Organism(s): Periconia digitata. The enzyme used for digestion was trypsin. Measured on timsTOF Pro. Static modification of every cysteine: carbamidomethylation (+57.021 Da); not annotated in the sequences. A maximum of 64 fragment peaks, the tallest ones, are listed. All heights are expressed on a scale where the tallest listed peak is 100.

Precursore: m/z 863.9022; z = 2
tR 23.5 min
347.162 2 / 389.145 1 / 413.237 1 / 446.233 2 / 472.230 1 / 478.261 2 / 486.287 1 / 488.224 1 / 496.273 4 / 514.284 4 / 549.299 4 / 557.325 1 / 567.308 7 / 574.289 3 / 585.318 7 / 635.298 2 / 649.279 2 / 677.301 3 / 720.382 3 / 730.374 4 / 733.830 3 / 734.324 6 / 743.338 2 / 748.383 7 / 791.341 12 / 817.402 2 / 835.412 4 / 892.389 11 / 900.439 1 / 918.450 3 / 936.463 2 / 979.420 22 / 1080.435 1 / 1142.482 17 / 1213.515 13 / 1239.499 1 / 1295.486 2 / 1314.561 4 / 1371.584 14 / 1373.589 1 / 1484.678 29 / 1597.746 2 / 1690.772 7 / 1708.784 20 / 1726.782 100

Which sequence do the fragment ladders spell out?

For precursor m/z 863.9022 and charge 2+: neutral mass 1725.790 Da.

y ladder, read from the C-terminal end, beginning with water plus a proton (19.018):
y(n) 347.162: +328.144 = a gap that this step does not resolve
y(n) 446.233: +99.071 = V
y(n) 574.289: +128.056 = Q
y(n) 734.324: +160.035 = C(+57.02)
y(n) 791.341: +57.017 = G
y(n) 892.389: +101.048 = T
y(n) 979.420: +87.031 = S
y(n) 1142.482: +163.062 = Y
y(n) 1213.515: +71.033 = A
y(n) 1314.561: +101.046 = T
y(n) 1371.584: +57.023 = G
y(n) 1484.678: +113.094 = L/I
y(n) 1597.746: +113.068 = L/I
Subtract the last y ion from the whole peptide (MH+): 129.05 = E

Reading the b ions from the N-terminus, with a proton (1.007) as the start:
b(n) 413.237: +412.230 = a gap that this step does not resolve
b(n) 514.284: +101.047 = T
b(n) 585.318: +71.034 = A
b(n) 748.383: +163.065 = Y
b(n) 835.412: +87.029 = S
b(n) 936.463: +101.051 = T

The steps fix ELLGTAYSTGCQV{328.144}, where a mass stands for residues that they leave open. Read L as L or I.

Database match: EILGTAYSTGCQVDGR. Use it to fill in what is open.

328.144 Da is DGR, whose residues add up to 328.150.
The peptide's calculated mass is 1725.799 Da.

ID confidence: very high, 99%
What each peak is: 347.162 is y3 | 413.237 is b4 | 446.233 is y4 | 486.287 is a5 | 496.273 is b5-H2O | 514.284 is b5 | 557.325 is a6 | 567.308 is b6-H2O | 574.289 is y5 | 585.318 is b6 | 649.279 is y12-NH3^2 | 677.301 is y13-H2O^2 | 730.374 is b7-H2O | 733.830 is y14-H2O^2 | 734.324 is y6 | 748.383 is b7 | 791.341 is y7 | 817.402 is b8-H2O | 835.412 is b8 | 892.389 is y8 | 918.450 is b9-H2O | 936.463 is b9 | 979.420 is y9 | 1142.482 is y10 | 1213.515 is y11 | 1314.561 is y12 | 1371.584 is y13 | 1484.678 is y14 | 1597.746 is y15